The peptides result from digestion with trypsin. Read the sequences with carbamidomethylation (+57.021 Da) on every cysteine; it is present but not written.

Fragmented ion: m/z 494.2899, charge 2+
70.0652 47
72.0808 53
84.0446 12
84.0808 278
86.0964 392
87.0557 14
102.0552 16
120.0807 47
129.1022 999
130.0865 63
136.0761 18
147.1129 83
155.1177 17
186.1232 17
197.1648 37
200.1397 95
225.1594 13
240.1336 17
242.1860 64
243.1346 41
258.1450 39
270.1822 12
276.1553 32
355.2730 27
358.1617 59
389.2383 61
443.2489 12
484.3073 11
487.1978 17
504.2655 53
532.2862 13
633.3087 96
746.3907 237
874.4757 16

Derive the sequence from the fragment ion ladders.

In neutral form, the 2+ precursor at m/z 494.2899 has a mass of 986.565 Da.

The y series goes from the C-terminus, and its starting value is water plus a proton (19.018):
y1 147.1129: +128.0951 = K
y2 276.1553: +129.0424 = E
y3 389.2383: +113.0830 = L/I
y4 504.2655: +115.0272 = D
y5 633.3087: +129.0432 = E
y6 746.3907: +113.0820 = L/I
From the end of the y ladder to the whole peptide (MH+): 241.18 = possibly K + L/I (order not shown)

b-ion ladder, read starting at the N-terminus, from a single proton (1.007):
b2 242.1860: +241.1787 = possibly K + L/I (order not shown)
b3 355.2730: +113.0870 = L/I
b4 484.3073: +129.0343 = E

Result: <gap 241.1787>LEDLEK, incomplete where a mass is shown. I and L are not distinguished.

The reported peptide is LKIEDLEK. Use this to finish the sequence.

241.1787: LK, 241.179 by calculation
Whole peptide: calculated 986.565 Da, measured 986.565.

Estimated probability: 0.99
Ion assignments: imm(E-H2O) 84.0446; imm(K-NH3) 84.0808; imm(L/I) 86.0964; imm(E) 102.0552; y(1)-H2O 129.1022; y(1)-NH3 130.0865; y(1) 147.1129; b(2)-NH3 225.1594; b(2) 242.1860; y(2)-H2O 258.1450; y(2) 276.1553; b(3) 355.2730; internal IED 358.1617; y(3) 389.2383; b(4) 484.3073; y(4) 504.2655; y(5) 633.3087; y(6) 746.3907